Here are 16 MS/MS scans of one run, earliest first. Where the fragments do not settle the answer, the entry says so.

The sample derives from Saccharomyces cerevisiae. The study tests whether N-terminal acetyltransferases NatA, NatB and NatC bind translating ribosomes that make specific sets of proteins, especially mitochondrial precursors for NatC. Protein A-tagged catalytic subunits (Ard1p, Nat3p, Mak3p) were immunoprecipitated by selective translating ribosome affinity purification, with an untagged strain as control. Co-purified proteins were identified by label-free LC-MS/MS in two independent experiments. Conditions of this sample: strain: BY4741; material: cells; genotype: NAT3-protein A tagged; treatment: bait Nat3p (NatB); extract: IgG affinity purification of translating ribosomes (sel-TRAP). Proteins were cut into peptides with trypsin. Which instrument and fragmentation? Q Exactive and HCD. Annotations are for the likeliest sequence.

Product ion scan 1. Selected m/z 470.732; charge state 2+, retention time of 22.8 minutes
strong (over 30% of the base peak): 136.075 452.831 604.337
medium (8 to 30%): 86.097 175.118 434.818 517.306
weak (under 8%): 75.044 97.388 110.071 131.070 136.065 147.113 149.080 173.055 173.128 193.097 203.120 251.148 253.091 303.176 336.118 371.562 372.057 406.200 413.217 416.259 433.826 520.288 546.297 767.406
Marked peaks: 175.118 (y1), 303.176 (y2), 416.259 (y3), 517.306 (y4), 604.337 (y5), 767.406 (y6), 173.055 (b2), 336.118 (b3), 86.097 (L/I immonium), 136.075 (Y immonium)
Call: DGYSTLQR selected as M+1
Reliability: firm, 99%
Molecular formula: C39H62N12O15 | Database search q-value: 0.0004 | Protein's organism: Saccharomyces cerevisiae

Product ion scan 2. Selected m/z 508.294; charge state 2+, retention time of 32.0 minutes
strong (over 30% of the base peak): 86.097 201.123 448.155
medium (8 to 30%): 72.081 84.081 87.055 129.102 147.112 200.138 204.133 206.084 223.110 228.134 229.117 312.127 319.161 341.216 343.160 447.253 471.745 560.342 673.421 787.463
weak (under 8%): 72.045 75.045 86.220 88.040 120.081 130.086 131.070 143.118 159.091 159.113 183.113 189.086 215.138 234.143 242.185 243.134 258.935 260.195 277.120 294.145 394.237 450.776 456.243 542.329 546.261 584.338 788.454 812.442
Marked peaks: 147.112 (y1), 204.133 (y2), 319.161 (y3), 447.253 (y4), 560.342 (y5), 673.421 (y6), 787.463 (y7), 394.237 (y7++), 450.776 (y8++), 229.117 (b2), 343.160 (b3), 456.243 (b4), 812.442 (b7), 129.102 (y1-H2O), 130.086 (y1-NH3), 88.040 (a1), 201.123 (a2), 200.138 (int IN-CO), 228.134 (int IN), 242.185 (int LK), 341.216 (int INL), 84.081 (K-NH3 immonium), 86.097 (L/I immonium), 87.055 (N immonium)
Call: DINLLKN(+0.98)GK
Reliability: firm, 99%
Molecular formula: C44H78N12O15 | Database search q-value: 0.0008 | Protein's organism: Saccharomyces cerevisiae

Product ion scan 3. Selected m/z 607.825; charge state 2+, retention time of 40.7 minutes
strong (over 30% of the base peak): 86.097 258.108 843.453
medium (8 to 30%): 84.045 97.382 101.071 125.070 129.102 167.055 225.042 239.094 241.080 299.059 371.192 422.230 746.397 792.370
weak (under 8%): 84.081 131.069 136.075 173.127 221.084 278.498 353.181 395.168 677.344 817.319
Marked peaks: 746.397 (y7), 843.453 (y8), 422.230 (y8++), 258.108 (b2), 371.192 (b3), 129.102 (y1-H2O), 241.080 (b2-NH3), 353.181 (b3-H2O), 101.071 (a1), 84.045 (E-H2O immonium), 84.081 (K-NH3 immonium), 86.097 (L/I immonium)
Call: QEIPGIDSNIK selected as M+1
Reliability: fair, 70%

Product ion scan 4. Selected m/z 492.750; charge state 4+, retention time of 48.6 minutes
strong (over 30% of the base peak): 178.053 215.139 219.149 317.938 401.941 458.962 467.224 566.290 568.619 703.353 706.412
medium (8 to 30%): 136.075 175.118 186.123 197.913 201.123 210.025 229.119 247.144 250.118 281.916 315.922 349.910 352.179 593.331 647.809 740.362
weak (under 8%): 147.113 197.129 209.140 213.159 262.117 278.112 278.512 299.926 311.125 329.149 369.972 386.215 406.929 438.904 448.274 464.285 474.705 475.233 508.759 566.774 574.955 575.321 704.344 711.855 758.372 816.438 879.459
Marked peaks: 175.118 (y1), 467.224 (y3), 566.290 (y4), 703.353 (y5), 352.179 (y5++), 816.438 (y6), 508.759 (y8++), 647.809 (y10++), 711.855 (y11++), 740.362 (y12++), 247.144 (b2), 219.149 (a2), 136.075 (Y immonium)
Call: FVELGKYDEALHVYER
Reliability: firm, 99%
Molecular formula: C91H134N22O27 | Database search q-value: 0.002 | Protein's organism: Saccharomyces cerevisiae

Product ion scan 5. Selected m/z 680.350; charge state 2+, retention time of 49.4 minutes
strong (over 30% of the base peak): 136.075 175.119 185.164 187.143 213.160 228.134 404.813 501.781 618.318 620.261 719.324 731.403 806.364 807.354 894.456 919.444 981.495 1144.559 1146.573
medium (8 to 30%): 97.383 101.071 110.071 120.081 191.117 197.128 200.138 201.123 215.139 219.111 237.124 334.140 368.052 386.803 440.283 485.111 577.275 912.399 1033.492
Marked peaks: 175.119 (y1), 618.318 (y5), 731.403 (y6), 894.456 (y7), 981.495 (y8), 1144.559 (y9), 215.139 (b2), 197.128 (b2-H2O), 187.143 (a2), 136.075 (Y immonium)
Call: LTYSYLSNIER selected as M+1
Reliability: firm, 99%
Molecular formula: C61H95N15O20 | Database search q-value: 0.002 | Protein's organism: Saccharomyces cerevisiae

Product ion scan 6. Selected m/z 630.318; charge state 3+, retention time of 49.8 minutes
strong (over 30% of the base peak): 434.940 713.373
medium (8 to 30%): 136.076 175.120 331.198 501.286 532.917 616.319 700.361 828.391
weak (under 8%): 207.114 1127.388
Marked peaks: 175.120 (y1), 616.319 (y5), 713.373 (y6), 828.391 (y7), 700.361 (b6), 331.198 (a3)
Call: KTEQNVFNVDPASPWR selected as M+1
Reliability: good, 90%
Molecular formula: C84H126N24O26 | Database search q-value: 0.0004 | Protein's organism: Saccharomyces cerevisiae

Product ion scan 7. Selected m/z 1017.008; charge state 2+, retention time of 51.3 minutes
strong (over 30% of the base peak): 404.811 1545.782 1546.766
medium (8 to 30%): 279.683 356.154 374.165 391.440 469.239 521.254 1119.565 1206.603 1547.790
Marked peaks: 521.254 (y5), 1119.565 (y11), 1206.603 (y12), 1545.782 (y15), 374.165 (b4), 356.154 (b4-H2O), 469.239 (b5-H2O)
Call: ASNTLPELSGVNTNIATSDK selected as M+1
Reliability: good, 85%
Molecular formula: C84H142N24O34 | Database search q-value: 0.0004 | Protein's organism: Saccharomyces cerevisiae

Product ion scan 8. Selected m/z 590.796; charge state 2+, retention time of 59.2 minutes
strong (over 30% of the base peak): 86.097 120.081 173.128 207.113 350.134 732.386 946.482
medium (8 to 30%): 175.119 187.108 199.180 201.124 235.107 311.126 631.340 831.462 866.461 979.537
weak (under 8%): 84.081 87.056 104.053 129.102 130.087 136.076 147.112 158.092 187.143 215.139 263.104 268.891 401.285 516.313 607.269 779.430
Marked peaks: 175.119 (y1), 401.285 (y3), 516.313 (y4), 631.340 (y5), 732.386 (y6), 831.462 (y7), 946.482 (y8), 235.107 (b2), 350.134 (b3), 158.092 (y1-NH3), 207.113 (a2), 173.128 (int VT-CO), 201.124 (int VT), 263.104 (int FD), 86.097 (L/I immonium), 120.081 (F immonium)
Call: SFDVTDDLLR
Reliability: firm, 99%
Molecular formula: C51H81N13O19 | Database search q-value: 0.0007 | Protein's organism: Saccharomyces cerevisiae

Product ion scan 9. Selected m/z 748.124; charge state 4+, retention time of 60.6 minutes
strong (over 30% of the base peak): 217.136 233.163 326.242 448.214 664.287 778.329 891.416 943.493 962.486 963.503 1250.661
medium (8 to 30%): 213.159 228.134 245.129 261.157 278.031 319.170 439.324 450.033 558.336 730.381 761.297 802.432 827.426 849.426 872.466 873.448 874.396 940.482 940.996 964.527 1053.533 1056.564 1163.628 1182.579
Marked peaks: 319.170 (y3), 448.214 (y4), 664.287 (y6), 778.329 (y7), 891.416 (y8), 261.157 (b2), 1053.533 (b9), 1182.579 (b10), 940.482 (b16++), 761.297 (y7-NH3), 874.396 (y8-NH3), 233.163 (a2), 228.134 (int LN)
Call: LFEAQHEVVEKNDLLNFALNSEEGSR selected as M+1
Reliability: good, 90%
Molecular formula: C130H202N36O45 | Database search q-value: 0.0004 | Protein's organism: Saccharomyces cerevisiae

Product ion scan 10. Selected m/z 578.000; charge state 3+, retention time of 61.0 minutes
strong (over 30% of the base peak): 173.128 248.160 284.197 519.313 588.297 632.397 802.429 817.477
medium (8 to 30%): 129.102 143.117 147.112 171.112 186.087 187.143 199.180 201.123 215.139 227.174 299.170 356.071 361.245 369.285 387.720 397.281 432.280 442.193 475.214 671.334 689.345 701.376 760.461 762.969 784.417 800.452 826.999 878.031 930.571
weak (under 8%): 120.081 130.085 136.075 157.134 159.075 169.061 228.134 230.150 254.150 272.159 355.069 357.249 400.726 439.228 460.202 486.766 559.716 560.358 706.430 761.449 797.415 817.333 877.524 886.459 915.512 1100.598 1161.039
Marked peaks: 147.112 (y1), 248.160 (y2), 361.245 (y3), 432.280 (y4), 519.313 (y5), 632.397 (y6), 760.461 (y7), 817.477 (y8), 215.139 (b2), 689.345 (b7), 802.429 (b8), 915.512 (b9), 486.766 (b10++), 1100.598 (b11), 129.102 (y1-H2O), 130.085 (y1-NH3), 230.150 (y2-H2O), 800.452 (y8-NH3), 400.726 (y8-NH3++), 671.334 (b7-H2O), 784.417 (b8-H2O), 187.143 (a2), 143.117 (int LG-CO), 159.075 (int SA), 171.112 (int LG), 173.128 (int SL-CO), 186.087 (int GQ), 199.180 (int LL-CO), 201.123 (int SL), 227.174 (int LL), 254.150 (int ISA-H2O), 272.159 (int ISA), 284.197 (int LLG), 299.170 (int LGQ)
Call: TLKN(+0.98)GSSLLGQISAITK
Reliability: good, 90%
Molecular formula: C75H134N20O26 | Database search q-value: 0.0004 | Protein's organism: Saccharomyces cerevisiae

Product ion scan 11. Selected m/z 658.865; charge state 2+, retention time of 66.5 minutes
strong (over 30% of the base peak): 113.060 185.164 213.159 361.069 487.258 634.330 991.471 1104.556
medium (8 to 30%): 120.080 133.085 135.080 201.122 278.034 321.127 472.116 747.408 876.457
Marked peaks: 487.258 (y4), 634.330 (y5), 747.408 (y6), 876.457 (y7), 991.471 (y8), 1104.556 (y9), 213.159 (b2), 185.164 (a2), 120.080 (F immonium)
Call: LVLDELFPQSR
Reliability: firm, 99%
Molecular formula: C60H97N15O18 | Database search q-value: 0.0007 | Protein's organism: Saccharomyces cerevisiae

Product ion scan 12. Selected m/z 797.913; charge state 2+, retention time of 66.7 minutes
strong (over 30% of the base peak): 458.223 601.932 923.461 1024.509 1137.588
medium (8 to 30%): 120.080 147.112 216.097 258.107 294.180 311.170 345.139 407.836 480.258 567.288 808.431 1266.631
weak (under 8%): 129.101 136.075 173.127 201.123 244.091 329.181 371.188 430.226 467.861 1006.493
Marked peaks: 147.112 (y1), 294.180 (y2), 480.258 (y3), 567.288 (y4), 808.431 (y7), 923.461 (y8), 1024.509 (y9), 1137.588 (y10), 1266.631 (y11), 201.123 (b2), 329.181 (b3), 458.223 (b4), 129.101 (y1-H2O), 1006.493 (y9-H2O), 311.170 (b3-H2O), 173.127 (a2), 430.226 (a4), 216.097 (int SQ), 244.091 (int N(+0.98)GA), 258.107 (int QE), 345.139 (int SQE), 371.188 (int QEI), 120.080 (F immonium)
Call: LSQEITN(+0.98)GALSWFK
Reliability: firm, 99%
Molecular formula: C73H111N17O23 | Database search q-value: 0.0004 | Protein's organism: Saccharomyces cerevisiae

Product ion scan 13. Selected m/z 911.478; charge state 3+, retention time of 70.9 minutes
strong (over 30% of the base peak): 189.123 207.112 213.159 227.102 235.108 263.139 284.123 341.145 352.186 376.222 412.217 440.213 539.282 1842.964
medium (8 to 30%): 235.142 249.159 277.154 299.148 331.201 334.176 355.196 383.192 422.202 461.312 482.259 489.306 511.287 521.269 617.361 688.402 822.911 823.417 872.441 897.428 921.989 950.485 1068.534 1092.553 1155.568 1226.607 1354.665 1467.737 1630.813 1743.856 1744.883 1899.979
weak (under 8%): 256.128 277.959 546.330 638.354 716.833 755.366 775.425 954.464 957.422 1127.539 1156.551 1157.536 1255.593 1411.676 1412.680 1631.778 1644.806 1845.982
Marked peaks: 189.123 (y2), 352.186 (y3), 213.159 (b2), 376.222 (b3), 489.306 (b4), 546.330 (b5), 617.361 (b6), 688.402 (b7), 775.425 (b8), 1644.806 (b17), 822.911 (b17++), 872.441 (b18++), 1842.964 (b19), 921.989 (b19++), 1899.979 (b20), 950.485 (b20++), 334.176 (y3-H2O), 461.312 (a4), 284.123 (int GPE), 341.145 (int GPEG), 383.192 (int VGPE), 482.259 (int PEGVV), 823.417 (b17++ M+1)
Call: VLYLGAASGTSVSHVSDVVGPEGVVYAV
Reliability: good, 90%
Molecular formula: C123H194N30O40 | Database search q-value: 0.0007 | Protein's organism: Saccharomyces cerevisiae

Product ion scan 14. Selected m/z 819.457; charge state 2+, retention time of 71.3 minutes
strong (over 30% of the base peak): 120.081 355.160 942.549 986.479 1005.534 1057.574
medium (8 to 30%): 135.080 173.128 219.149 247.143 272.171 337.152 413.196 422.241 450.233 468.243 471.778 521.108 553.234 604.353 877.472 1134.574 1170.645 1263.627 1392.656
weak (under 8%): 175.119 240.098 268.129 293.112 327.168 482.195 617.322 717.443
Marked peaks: 175.119 (y1), 272.171 (y2), 604.353 (y5), 717.443 (y6), 942.549 (y8), 471.778 (y8++), 1057.574 (y9), 268.129 (b3), 355.160 (b4), 468.243 (b5), 337.152 (b4-H2O), 450.233 (b5-H2O), 327.168 (a4), 120.081 (F immonium)
Call: LN(-17.03)GSLLDPQLFGKPR
Reliability: fair, 70%

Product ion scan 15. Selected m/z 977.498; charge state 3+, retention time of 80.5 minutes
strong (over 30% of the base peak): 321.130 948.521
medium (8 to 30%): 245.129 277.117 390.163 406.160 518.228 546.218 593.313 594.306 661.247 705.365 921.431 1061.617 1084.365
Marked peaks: 948.521 (y10), 277.117 (b2), 406.160 (b3), 921.431 (b8), 546.218 (b5-H2O), 245.129 (int PF), 390.163 (int PYE)
Call: FEEGTPFLPYEQLMSVLPAASGHALPK selected as M+1
Reliability: tentative, 60%

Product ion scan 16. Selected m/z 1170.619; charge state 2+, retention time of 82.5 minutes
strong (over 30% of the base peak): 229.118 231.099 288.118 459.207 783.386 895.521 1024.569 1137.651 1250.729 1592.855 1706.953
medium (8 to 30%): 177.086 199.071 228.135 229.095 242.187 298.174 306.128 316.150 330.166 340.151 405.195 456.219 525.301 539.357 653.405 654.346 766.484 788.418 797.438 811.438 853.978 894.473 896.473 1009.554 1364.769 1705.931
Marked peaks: 177.086 (y2), 306.128 (y3), 405.195 (y4), 242.187 (b2), 539.357 (b5), 653.405 (b6), 766.484 (b7), 895.521 (b8), 1024.569 (b9), 1137.651 (b10), 1250.729 (b11), 1364.769 (b12), 1592.855 (b14), 1705.931 (b15), 288.118 (y3-H2O), 788.418 (b14-NH3++), 1009.554 (b18-NH3++), 228.135 (int IN), 229.118 (int EV), 231.099 (int TE), 298.174 (int LPS), 316.150 (int VES), 330.166 (int TEV), 456.219 (int LNNN), 459.207 (int TEVE), 525.301 (int PSINL), 654.346 (int PSINLE)
Call: KLPSINLEELLNNNLTEVESA
Reliability: firm, 99%
Molecular formula: C101H170N26O37 | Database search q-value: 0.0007 | Protein's organism: Saccharomyces cerevisiae